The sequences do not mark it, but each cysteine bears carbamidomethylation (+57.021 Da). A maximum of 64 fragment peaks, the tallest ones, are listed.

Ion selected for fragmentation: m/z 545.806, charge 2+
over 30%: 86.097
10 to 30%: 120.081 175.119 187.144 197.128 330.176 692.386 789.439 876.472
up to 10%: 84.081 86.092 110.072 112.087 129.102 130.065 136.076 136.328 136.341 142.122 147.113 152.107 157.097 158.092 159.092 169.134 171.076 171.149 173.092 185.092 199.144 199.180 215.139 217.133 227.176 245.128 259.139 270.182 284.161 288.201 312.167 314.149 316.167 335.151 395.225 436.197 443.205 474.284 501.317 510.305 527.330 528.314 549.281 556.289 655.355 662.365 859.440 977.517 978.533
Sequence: ITSPFAWLR, very strong, 99%
Modifications: none
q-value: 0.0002
Organism: Taeniopygia guttata
Order taken from the database: F5-A6
Marked peaks:
  175.119 y1
  288.201 y2
  474.284 y3
  692.386 y5
  789.439 y6
  395.225 y6^2
  876.472 y7
  977.517 y8
  215.139 b2
  158.092 y1-NH3
  859.440 y7-NH3
  197.128 b2-H2O
  284.161 b3-H2O
  187.144 a2
  157.097 int(SP-CO)
  185.092 int(SP)
  217.133 int(PF-CO)
  245.128 int(PF)
  316.167 int(PFA)
  86.097 L/I immonium
  112.087 R-NH3 immonium
  120.081 F immonium
  159.092 W immonium

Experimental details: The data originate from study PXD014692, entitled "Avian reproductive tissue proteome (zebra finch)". The origin of the sample is Taeniopygia guttata. The peptides come from proteins digested with trypsin. The mass spectrometer used was Q Exactive, with HCD as the fragmentation method.